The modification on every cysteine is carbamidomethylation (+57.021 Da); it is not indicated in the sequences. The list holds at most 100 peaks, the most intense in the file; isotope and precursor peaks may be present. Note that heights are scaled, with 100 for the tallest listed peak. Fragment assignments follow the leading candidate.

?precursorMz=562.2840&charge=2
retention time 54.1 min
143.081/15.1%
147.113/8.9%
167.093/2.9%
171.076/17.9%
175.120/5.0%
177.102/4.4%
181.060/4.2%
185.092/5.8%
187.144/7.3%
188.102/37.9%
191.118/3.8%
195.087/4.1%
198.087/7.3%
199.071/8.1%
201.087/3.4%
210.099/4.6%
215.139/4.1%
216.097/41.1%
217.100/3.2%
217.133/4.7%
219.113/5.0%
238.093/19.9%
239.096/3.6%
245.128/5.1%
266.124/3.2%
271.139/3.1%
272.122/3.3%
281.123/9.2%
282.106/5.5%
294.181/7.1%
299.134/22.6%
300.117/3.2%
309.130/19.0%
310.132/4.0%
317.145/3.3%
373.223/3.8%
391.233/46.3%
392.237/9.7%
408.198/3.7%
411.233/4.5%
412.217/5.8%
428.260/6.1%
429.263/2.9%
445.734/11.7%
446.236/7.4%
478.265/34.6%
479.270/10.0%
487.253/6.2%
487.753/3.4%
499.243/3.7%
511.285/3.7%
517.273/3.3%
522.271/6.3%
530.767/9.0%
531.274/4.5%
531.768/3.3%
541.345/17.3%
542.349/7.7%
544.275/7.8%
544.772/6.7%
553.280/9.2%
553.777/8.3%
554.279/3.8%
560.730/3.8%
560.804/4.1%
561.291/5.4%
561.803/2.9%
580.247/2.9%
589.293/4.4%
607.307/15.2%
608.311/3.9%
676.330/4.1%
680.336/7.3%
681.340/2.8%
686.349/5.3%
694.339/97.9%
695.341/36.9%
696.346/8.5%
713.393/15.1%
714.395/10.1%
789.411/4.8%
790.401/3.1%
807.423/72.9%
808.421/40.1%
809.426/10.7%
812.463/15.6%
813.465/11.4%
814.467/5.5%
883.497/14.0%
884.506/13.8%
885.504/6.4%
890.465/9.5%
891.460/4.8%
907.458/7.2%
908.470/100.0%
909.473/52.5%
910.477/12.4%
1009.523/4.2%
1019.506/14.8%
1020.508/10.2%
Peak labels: y1 147.113, y2 294.181, y3 391.233, y4 478.265, y5 607.307, y6 694.339, y7 807.423, y8 908.470, y9 1009.523, b2 216.097, b3 317.145, y3-H2O 373.223, y5-H2O 589.293, y6-H2O 676.330, y7-H2O 789.411, y7-NH3 790.401, y8-H2O 890.465, y8-H2O++ 445.734, b2-H2O 198.087, b2-NH3 199.071, b3-H2O 299.134, b3-NH3 300.117, b4-H2O 412.217, a2 188.102, parent-H2O++ 553.280, internal SP 185.092, internal TL-CO 187.144, internal TL 215.139, internal PF-CO 217.133, internal PF 245.128, b2 isotope 217.100, y3 isotope 392.237, y8-H2O++ isotope 446.236, y4 isotope 479.270, parent-H2O++ isotope 553.777, parent-H2O++ 2nd isotope 554.279, y5 isotope 608.311, y6 isotope 695.341, y6 2nd isotope 696.346, y7 isotope 808.421, y7 2nd isotope 809.426, y8 isotope 909.473, y8 2nd isotope 910.477
Possible sequences:
1. NTTLSESPFK (high)
Chemical formula: C49H78N12O18 | Calculated mass: 1122.5557 Da | Matched intensity: 66% | Cleavages seen: 9 of 9 | Protein match: Inorganic pyrophosphatase (PPA1, Q15181) | Observed mass: 1122.553 Da | Stretches of unproven order: none

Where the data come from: Source organism: Homo sapiens. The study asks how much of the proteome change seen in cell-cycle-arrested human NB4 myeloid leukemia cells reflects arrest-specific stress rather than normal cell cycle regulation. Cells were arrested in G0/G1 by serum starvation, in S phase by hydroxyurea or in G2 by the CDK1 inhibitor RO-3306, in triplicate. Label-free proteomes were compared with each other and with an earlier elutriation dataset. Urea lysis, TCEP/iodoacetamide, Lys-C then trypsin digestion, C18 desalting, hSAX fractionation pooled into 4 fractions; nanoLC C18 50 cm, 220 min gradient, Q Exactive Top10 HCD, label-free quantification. Conditions of this sample: strain: NB4; material: cells; medium: RPMI-1640; method: label-free nanoLC-MS/MS, Q Exactive, Top10 HCD. The experiment used HCD for fragmentation.